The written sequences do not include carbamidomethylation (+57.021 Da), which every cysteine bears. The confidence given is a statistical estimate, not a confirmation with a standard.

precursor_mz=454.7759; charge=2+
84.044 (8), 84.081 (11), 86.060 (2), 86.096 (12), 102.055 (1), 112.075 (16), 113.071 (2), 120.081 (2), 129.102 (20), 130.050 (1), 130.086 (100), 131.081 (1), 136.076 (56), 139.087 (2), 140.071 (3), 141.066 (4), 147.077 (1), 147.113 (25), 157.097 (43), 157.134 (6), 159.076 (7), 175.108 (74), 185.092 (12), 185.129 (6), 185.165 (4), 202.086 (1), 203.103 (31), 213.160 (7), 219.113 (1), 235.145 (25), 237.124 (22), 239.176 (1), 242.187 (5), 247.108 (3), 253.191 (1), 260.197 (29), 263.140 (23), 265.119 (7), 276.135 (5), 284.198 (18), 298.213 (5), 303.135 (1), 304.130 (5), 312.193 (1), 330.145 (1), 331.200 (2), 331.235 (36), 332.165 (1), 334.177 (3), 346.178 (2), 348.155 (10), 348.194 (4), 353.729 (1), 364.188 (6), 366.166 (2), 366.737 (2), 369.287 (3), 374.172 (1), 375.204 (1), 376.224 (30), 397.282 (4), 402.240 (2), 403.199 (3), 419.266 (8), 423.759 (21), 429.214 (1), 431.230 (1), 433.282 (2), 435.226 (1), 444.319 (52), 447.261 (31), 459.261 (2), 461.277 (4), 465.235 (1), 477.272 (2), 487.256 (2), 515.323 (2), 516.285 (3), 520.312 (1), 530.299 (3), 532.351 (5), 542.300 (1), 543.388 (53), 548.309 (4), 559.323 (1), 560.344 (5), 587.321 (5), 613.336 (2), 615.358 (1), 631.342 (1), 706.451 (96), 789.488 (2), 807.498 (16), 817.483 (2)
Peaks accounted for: 147.113 [y1]; 260.197 [y2]; 331.235 [y3]; 444.319 [y4]; 543.388 [y5]; 706.451 [y6]; 353.729 [y6^2]; 807.498 [y7]; 203.103 [b2]; 366.166 [b3]; 465.235 [b4]; 129.102 [y1-H2O]; 130.086 [y1-NH3]; 242.187 [y2-H2O]; 789.488 [y7-H2O]; 185.092 [b2-H2O]; 348.155 [b3-H2O]; 631.342 [b6-H2O]; 175.108 [a2]; 157.134 [internal LA-CO]; 185.129 [internal LA]; 185.165 [internal VL-CO]; 213.160 [internal VL]; 235.145 [internal YV-CO]; 237.124 [internal TY-CO]; 247.108 [internal TY-H2O]; 263.140 [internal YV]; 265.119 [internal TY]; 284.198 [internal VLA]; 298.213 [internal LAL]; 346.178 [internal TYV-H2O]; 364.188 [internal TYV]; 376.224 [internal YVL]; 397.282 [internal VLAL]; 447.261 [internal YVLA]; 477.272 [internal TYVL]; 84.081 [imm K-NH3]; 86.096 [imm L/I]; 136.076 [imm Y]
Ranked matches: {"TTYVLALK": "near certain, 99%"}
Mods: none | Formula: C43H73N9O12 | Bond coverage: 7 of 7 | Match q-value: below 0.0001 | Protein's organism: Pisum sativum | Observed mass: 907.537 Da | Order taken from the database: none

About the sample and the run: Taxonomy: Lathyrus oleraceus. Sample conditions: material: chloroplast membrane fraction; extract: sucrose gradient membrane fraction, in-gel tryptic digest. Enzymatic digestion was performed using trypsin. The experiment used Orbitrap Eclipse as its mass spectrometer.